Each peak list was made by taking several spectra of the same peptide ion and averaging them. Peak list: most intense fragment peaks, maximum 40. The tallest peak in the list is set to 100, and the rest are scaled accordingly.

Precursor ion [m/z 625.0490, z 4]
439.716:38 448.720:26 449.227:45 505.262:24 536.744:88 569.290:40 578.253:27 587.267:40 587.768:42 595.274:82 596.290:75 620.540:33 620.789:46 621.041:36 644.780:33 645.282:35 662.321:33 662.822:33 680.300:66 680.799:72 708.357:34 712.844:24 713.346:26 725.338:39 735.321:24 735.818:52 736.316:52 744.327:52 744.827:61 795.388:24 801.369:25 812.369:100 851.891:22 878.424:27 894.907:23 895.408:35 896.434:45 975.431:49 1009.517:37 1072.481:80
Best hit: KAEEHLSTLQ[+0.9840]ADTPYSEFHHR [0.99]
Modifications: deamidation on Q10
Molecular formula: C109H161N31O37
Calculated mass: 2496.1670 Da
Explained intensity: 73%
Species: Zea mays
Identified fragments: {"449.227": "y3", "725.338": "y5", "812.369": "y6", "975.431": "y7", "1072.481": "y8", "536.744": "y8++", "587.267": "y9++", "644.780": "y10++", "680.300": "y11++", "595.274": "b5", "708.357": "b6", "795.388": "b7", "896.434": "b8", "448.720": "b8++", "1009.517": "b9", "505.262": "b9++", "735.818": "y12-H2O++", "578.253": "b5-NH3", "878.424": "b8-H2O", "439.716": "b8-H2O++", "620.540": "parent-H2O++++", "620.789": "parent-NH3++++", "587.768": "y9++ M+1", "621.041": "parent-NH3++++ M+1", "645.282": "y10++ M+1", "680.799": "y11++ M+1", "736.316": "y12-H2O++ M+1"}

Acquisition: The sample analysed here came from Zea mays. Precursor fragmentation: CID.